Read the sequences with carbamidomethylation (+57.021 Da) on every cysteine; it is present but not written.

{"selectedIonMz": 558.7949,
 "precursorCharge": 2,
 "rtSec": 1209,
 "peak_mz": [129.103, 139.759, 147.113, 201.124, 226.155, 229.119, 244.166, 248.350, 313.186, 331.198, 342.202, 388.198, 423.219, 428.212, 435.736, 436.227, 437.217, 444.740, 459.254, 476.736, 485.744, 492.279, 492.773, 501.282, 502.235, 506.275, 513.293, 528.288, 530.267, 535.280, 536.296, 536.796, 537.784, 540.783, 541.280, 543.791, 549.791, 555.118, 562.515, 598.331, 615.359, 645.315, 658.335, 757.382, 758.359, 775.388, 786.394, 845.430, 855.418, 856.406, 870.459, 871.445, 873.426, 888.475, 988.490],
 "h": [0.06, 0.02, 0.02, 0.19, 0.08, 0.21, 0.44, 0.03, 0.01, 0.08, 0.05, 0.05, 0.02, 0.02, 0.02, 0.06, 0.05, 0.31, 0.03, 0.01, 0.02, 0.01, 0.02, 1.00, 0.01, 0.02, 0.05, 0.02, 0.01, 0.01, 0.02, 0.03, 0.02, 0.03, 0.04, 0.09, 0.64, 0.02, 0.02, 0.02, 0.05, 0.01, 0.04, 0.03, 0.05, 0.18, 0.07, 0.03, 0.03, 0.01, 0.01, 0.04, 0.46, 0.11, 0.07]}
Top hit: DLLCRQSPK (almost certain, 99%)
Calculated mass: 1115.5757 Da | Precursor mass error: -0.4 ppm | Intensity explained: 90% | Backbone bonds with an ion: 8 of 8 | Measured neutral mass: 1115.575 Da | Residues the ladder does not order: none
Identified fragments:
y1-H2O	129.10
y1	147.11
a2	201.12
y2-H2O	226.16
b2	229.12
y2	244.17
y3-H2O	313.19
y3	331.20
b3	342.20
y6²⁺	388.20
b7-H2O²⁺	428.21
y7-H2O²⁺	435.74
y7-NH3²⁺	436.23
b7²⁺	437.22
y7²⁺	444.74
y4	459.25
b8-H2O²⁺	476.74
b8²⁺	485.74
y8-H2O²⁺	492.28
y8-NH3²⁺	492.77
y8²⁺	501.28
b4	502.24
precursor-H2O²⁺	549.79
y5-NH3	598.33
y5	615.36
b5	658.34
y6-H2O	757.38
y6-NH3	758.36
y6	775.39
b6	786.39
a7	845.43
b7-H2O	855.42
b7-NH3	856.41
y7-H2O	870.46
y7-NH3	871.45
b7	873.43
y7	888.48

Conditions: Experimental condition: run type: standard. Fragmentation by HCD. No biological sample was used; the peptides were synthesised.